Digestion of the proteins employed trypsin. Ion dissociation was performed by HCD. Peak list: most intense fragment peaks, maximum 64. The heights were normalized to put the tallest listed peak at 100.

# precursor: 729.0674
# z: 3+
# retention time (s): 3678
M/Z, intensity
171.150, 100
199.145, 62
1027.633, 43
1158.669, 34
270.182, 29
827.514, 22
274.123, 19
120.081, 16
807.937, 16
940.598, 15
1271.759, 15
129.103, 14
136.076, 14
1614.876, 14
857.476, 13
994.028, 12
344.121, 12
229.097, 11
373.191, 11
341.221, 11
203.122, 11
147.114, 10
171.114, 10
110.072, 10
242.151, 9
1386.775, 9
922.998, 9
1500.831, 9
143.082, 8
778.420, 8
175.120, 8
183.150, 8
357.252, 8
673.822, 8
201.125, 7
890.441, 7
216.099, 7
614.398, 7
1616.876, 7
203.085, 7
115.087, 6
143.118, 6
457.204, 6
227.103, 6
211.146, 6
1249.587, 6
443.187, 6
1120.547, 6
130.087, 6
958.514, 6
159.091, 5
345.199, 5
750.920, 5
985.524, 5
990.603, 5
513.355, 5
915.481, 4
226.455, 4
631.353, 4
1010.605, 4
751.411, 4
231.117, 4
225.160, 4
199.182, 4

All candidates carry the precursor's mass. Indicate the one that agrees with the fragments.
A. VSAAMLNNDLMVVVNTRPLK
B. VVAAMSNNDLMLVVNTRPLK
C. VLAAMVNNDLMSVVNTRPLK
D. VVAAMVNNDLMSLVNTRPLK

Chosen: D (VVAAMVNNDLMSLVNTRPLK). Matched b and y ions stand at 5 for A, 12 for B, 5 for C and 21 for D.

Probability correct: 99%
Fragment matches: 147.11 [y1]; 357.25 [y3]; 513.36 [y4]; 614.40 [y5]; 827.51 [y7]; 940.60 [y8]; 1027.63 [y9]; 1158.67 [y10]; 1271.76 [y11]; 1386.78 [y12]; 1500.83 [y13]; 750.92 [y13++]; 1614.88 [y14]; 807.94 [y14++]; 857.48 [y15++]; 923.00 [y16++]; 958.51 [y17++]; 994.03 [y18++]; 199.15 [b2]; 270.18 [b3]; 341.22 [b4]; 129.10 [y1-H2O]; 130.09 [y1-NH3]; 1010.61 [y9-NH3]; 985.52 [y18-NH3++]; 171.15 [a2]; 115.09 [int(AA-CO)]; 143.08 [int(AA)]; 143.12 [int(VA-CO)]; 171.11 [int(VA)]; 183.15 [int(PL-CO)]; 201.13 [int(SL)]; 203.09 [int(AM)]; 203.12 [int(MV-CO)]; 211.15 [int(PL)]; 216.10 [int(NT)]; 231.12 [int(MV)]; 242.15 [int(VAA)]; 274.12 [int(AAM)]; 344.12 [int(NND)]; 373.19 [int(VAAM)]; 457.20 [int(NNDL)]